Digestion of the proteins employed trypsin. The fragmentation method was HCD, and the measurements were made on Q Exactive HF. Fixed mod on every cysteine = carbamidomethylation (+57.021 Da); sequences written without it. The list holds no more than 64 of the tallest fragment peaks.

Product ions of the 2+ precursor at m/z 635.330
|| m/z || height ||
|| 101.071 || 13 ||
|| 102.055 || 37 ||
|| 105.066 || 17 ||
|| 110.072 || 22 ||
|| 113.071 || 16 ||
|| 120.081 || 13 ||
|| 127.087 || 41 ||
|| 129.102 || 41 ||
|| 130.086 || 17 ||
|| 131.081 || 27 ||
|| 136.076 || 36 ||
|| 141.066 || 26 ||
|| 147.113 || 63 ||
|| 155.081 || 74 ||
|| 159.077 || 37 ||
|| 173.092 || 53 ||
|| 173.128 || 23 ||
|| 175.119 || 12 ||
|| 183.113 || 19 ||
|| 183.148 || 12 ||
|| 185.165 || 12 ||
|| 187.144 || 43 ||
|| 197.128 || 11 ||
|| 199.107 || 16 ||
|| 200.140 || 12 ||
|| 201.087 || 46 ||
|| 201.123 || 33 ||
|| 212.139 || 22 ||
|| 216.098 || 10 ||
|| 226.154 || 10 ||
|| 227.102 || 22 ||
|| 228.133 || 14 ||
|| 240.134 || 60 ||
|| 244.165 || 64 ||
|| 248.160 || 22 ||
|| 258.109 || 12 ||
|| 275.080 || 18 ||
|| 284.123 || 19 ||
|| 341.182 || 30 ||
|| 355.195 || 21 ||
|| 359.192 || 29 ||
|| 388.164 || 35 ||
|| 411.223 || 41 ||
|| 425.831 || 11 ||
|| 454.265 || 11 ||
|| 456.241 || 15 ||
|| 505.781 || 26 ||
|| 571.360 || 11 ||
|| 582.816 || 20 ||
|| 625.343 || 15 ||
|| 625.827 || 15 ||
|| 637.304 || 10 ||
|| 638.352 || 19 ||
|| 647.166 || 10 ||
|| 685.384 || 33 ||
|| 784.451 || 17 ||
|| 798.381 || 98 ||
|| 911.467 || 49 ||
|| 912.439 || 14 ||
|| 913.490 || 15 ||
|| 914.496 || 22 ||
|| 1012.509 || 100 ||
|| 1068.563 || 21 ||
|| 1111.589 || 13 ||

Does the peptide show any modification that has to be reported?
None to report.

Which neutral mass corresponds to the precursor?
1268.645 Da, found by subtracting 1.00728 from the m/z and multiplying the difference by 2.

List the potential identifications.
  GTVTICNIYTK [0.99]

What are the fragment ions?
1012.509 y8, 798.381 y6, 147.113 y1, 240.134 b3-H2O, 911.467 y7, 129.102 y1-H2O, 411.223 y3, 159.077 b2, 136.076 Imm-Y, 388.164 internal-ICN, 341.182 b4-H2O, 359.192 b4, 131.081 a2, 141.066 b2-H2O, 248.160 y2, 638.352 y5, 130.086 y1-NH3, 456.241 y7 2+, 1111.589 y9, 454.265 b5-H2O

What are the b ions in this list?
b2 and b4.

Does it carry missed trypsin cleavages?
No site was missed.

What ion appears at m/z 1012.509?
mz=1012.509; ion=y8; description=the last 8 residues (TICNIYTK), charge 1+